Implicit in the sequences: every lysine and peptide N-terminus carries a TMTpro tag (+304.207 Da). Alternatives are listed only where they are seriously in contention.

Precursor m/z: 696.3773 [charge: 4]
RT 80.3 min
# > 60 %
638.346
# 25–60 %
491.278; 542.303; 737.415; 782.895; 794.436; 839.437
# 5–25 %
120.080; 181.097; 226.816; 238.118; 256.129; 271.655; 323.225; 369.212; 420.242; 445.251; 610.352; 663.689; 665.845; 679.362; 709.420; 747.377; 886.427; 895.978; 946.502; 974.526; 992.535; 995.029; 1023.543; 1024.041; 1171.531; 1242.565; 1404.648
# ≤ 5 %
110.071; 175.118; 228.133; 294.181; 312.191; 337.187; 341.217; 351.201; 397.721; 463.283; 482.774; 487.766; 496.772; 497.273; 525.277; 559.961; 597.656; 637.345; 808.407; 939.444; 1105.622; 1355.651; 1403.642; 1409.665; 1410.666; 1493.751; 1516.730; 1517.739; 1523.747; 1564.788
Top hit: no confident match

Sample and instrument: Protein digestion was performed with trypsin. Spectra were acquired on Orbitrap Fusion Lumos.